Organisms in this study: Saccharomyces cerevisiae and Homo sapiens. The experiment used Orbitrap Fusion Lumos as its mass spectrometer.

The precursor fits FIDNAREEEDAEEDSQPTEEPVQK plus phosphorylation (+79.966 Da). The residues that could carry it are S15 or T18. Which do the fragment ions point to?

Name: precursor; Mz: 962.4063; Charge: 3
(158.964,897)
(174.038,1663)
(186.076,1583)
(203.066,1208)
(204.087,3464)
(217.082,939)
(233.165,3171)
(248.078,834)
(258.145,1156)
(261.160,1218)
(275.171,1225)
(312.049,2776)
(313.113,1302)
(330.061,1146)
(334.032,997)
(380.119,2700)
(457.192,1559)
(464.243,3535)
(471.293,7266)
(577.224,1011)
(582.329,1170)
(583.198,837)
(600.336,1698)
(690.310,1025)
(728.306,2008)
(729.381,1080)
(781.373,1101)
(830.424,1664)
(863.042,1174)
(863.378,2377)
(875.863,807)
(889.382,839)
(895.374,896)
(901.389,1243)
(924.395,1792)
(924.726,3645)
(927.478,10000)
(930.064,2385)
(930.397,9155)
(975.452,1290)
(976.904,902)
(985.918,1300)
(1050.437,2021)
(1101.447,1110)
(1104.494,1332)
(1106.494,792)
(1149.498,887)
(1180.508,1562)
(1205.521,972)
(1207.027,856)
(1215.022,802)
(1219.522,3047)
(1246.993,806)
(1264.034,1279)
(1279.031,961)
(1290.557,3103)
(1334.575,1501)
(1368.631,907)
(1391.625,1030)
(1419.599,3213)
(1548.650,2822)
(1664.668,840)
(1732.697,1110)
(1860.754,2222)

Localization to S15 is in line with y8++ at 464.243, y7 at 830.424 and y8 at 927.478; localization to T18 is not. S15 bears the modification, and the peptide is FIDNAREEEDAEEDS(ph)QPTEEPVQK.

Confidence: 0.99
Annotation:
m/z 233.165: a2
m/z 258.145: y2-NH3
m/z 261.160: b2
m/z 275.171: y2
m/z 457.192: PTEE internal
m/z 464.243: y8++
m/z 471.293: y4
m/z 582.329: y5-H2O
m/z 600.336: y5
m/z 729.381: y6
m/z 830.424: y7
m/z 927.478: y8
m/z 975.452: b8
m/z 1104.494: b9
m/z 1149.498: y20-H3PO4++
m/z 1219.522: b10
m/z 1246.993: y21-NH3++
m/z 1264.034: y22-H3PO4++
m/z 1290.557: b11
m/z 1368.631: y12-H3PO4
m/z 1391.625: a12
m/z 1419.599: b12
m/z 1548.650: b13
m/z 1732.697: b15-H3PO4
m/z 1860.754: b16-H3PO4